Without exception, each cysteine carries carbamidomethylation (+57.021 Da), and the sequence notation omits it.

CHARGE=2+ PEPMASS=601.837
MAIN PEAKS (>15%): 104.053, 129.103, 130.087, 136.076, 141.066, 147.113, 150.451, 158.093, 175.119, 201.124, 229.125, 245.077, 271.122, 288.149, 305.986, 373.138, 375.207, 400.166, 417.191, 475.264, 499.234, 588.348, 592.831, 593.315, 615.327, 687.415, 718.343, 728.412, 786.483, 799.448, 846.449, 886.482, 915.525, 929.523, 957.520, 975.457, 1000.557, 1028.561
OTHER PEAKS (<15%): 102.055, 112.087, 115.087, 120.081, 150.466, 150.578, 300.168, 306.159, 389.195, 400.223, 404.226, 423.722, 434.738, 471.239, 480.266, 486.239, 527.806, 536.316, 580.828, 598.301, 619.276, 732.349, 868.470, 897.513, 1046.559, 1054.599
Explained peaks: 175.119 y1 +R; 404.226 y4 +SAA; 475.264 y5 +A; 588.348 y6 +I; 687.415 y7 +V; 786.483 y8 +V; 915.525 y9 +E; 536.316 y10^2+ +R; 288.149 b2 +MR; 417.191 b3 +E; 615.327 b5 +VV; 728.412 b6 +I; 799.448 b7 +A; 400.223 b7^2+; 886.482 b8 +S; 957.520 b9 +A; 1028.561 b10 +A; 158.093 y1-NH3; 300.168 y3-NH3; 897.513 y9-H2O; 1054.599 y10-NH3; 527.806 y10-NH3^2+; 271.122 b2-NH3; 400.166 b3-NH3; 499.234 b4-NH3; 598.301 b5-NH3; 868.470 b8-H2O; 434.738 b8-H2O^2+; 389.195 a3; 929.523 a9; 1000.557 a10; 592.831 precursor-H2O^2+; 102.055 imm. E; 104.053 imm. M; 112.087 imm. R-NH3
Leading candidate: MREVVIASAAR [99%]
Elemental formula: C50H91N17O15S
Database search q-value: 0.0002
Source protein: Acetyl-CoA acetyltransferase (thlA, Q18AR0)
Location: 1-11
Taxon: Clostridioides difficile
Precursor neutral mass: 1201.659 Da
Order taken from the database: none

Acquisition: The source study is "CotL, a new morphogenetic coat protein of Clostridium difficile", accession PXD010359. The sample was obtained from Clostridioides difficile 630. Conditions of this sample: strain: 630; material: spores; extract: total spore proteins, urea 8 M. The proteins had been digested by trypsin. Mass spectrometer Q Exactive HF, fragmentation HCD.